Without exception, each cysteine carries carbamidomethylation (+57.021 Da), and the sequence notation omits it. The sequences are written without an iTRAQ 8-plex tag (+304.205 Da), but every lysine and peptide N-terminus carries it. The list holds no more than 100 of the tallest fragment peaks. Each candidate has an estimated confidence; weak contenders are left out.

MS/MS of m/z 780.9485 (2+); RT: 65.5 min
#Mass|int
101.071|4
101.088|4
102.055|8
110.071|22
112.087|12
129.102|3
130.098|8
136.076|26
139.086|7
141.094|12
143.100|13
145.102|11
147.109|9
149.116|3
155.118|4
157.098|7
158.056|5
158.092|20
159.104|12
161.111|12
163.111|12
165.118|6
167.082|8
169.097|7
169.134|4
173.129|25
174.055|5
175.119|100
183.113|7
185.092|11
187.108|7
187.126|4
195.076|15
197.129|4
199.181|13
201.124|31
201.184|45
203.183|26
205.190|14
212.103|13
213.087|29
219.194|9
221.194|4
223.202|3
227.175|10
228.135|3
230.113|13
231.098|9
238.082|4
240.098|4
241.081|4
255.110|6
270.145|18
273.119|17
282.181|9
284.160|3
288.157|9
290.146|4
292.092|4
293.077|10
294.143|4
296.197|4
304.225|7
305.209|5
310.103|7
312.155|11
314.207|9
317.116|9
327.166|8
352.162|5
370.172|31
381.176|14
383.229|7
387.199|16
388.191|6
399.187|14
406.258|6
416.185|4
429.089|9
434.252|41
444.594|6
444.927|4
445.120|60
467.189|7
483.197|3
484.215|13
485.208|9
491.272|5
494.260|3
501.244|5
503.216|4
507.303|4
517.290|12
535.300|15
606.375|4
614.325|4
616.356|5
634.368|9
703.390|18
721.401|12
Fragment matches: 175.119 y1 +R, 290.146 y2 +D, 387.199 y3 +P, 501.244 y4 +N, 614.325 y5 +L, 434.252 b1 +E, 535.300 b2 +T, 634.368 b3 +V, 721.401 b4 +S, 158.092 y1-NH3, 273.119 y2-NH3, 370.172 y3-NH3, 484.215 y4-NH3, 517.290 b2-H2O, 616.356 b3-H2O, 703.390 b4-H2O, 406.258 a1, 507.303 a2, 606.375 a3, 270.145 int(TVS-H2O), 288.157 int(TVS), 296.197 int(SIL-H2O), 314.207 int(SIL), 102.055 immonium E, 112.087 immonium R-NH3, 305.209 cleaved tag
Peptide call: ETVSILLNPDR (prob. 99%)
Molecular formula: C61[13C]7H117N18[15N]O22
Monoisotopic mass: 1559.8826 Da
Mass error: -0.1 ppm
Backbone bonds with an ion: 9 of 10
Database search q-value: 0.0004
Order not fixed by the main ion series: none

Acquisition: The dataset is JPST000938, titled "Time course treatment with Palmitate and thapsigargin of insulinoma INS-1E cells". The sample was taken from Rattus rattus. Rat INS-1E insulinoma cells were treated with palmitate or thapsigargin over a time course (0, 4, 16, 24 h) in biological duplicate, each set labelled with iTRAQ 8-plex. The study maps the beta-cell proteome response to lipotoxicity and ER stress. The sample: material: INS-1E insulinoma cells; strain: INS-1E. The digest was prepared with trypsin. Note that the data were acquired on LTQ Orbitrap Velos with HCD fragmentation.